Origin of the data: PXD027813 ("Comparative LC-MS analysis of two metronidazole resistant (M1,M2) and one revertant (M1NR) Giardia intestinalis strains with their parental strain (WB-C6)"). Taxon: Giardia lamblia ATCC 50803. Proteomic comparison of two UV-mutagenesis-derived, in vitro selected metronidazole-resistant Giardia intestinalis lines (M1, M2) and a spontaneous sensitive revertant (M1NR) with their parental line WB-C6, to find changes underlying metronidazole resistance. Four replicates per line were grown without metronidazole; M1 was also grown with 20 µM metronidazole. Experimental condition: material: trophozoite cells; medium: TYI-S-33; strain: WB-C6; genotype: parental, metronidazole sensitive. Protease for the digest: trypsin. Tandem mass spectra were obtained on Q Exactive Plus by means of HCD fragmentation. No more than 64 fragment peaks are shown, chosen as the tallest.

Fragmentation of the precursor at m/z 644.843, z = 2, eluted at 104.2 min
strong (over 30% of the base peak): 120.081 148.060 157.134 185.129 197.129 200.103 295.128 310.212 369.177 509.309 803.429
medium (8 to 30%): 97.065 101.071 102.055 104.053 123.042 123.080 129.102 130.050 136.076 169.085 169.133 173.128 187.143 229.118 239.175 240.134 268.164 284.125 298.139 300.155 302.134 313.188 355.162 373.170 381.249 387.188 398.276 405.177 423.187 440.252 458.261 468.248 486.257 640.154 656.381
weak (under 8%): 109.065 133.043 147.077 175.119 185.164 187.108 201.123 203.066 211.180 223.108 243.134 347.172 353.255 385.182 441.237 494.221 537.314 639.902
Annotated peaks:
148.060  y1 +E
295.128  y2 +F
423.187  y3 +Q
494.221  y4 +A
803.429  y7 +PVL
185.129  b2 +AL
300.155  b3 +D
387.188  b4 +S
486.257  b5 +V
130.050  y1-H2O
405.177  y3-H2O
369.177  b4-H2O
468.248  b5-H2O
157.134  a2
458.261  a5
169.133  internal-VP-CO
187.108  internal-SV
197.129  internal-VP
200.103  internal-AQ
201.123  internal-LD-CO
203.066  internal-DS
229.118  internal-LD
284.125  internal-DSV-H2O
302.134  internal-DSV
310.212  internal-PVL
313.188  internal-LAQ
347.172  internal-AQF
381.249  internal-PVLA
509.309  internal-PVLAQ
656.381  internal-PVLAQF
101.071  imm. Q
102.055  imm. E
120.081  imm. F
Proposed sequence: ALDSVPVLAQFE, 99%
Mods: none
Calculated mass: 1287.6711 Da
Explained intensity: 76%
Bonds covered: 8 of 11
Protein: Ankyrin repeat protein 1 (GL50803_0017060, A8B820)
Species: Giardia intestinalis
Neutral mass: 1287.671 Da
Peptide ends: one end was not made by the enzyme
Order taken from the database: A1-L2, P6-L8